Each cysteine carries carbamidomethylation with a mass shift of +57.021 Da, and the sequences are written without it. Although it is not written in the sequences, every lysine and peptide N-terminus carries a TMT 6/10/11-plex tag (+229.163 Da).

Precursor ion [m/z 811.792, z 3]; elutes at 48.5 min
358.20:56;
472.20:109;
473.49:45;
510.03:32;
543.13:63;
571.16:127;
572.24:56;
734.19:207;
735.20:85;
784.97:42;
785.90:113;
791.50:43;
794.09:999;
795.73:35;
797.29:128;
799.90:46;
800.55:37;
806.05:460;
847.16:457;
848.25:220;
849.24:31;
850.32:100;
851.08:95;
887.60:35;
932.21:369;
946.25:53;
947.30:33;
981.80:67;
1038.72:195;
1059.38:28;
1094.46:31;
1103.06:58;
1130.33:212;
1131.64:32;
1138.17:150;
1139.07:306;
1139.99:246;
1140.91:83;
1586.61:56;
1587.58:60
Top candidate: QNVYIPGSNATLTNAAGKR
Confidence: 90%
Modifications: only the fixed ones
Chemical formula: C100[13C]8H179N29[15N]2O32
Share of listed intensity explained: 75%
Cleavages seen: 9 of 18
Order taken from the database: P6-T11, T13-A15, A16-K18
Interpreted peaks: 358.20 (b1), 472.20 (b2), 473.49 (y7^2+), 543.13 (a3), 571.16 (b3), 734.19 (b4), 735.20 (b4 isotope), 784.97 (y14-H2O^2+), 785.90 (b13-H2O^2+), 794.09 (y14^2+), 806.05 (prec-H2O^3+), 847.16 (b5), 848.25 (b5 isotope), 850.32 (y15^2+), 887.60 (b15^2+), 932.21 (y16^2+), 946.25 (y7), 947.30 (y7 isotope), 981.80 (y17^2+), 1038.72 (y18^2+), 1059.38 (y8), 1130.33 (b18^2+), 1586.61 (y14), 1587.58 (y14 isotope)

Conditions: Source organism: Mus musculus. Enzyme used for proteolysis: trypsin. Fragmentation method: CID. The fragment scans are low resolution (about ±0.5 m/z).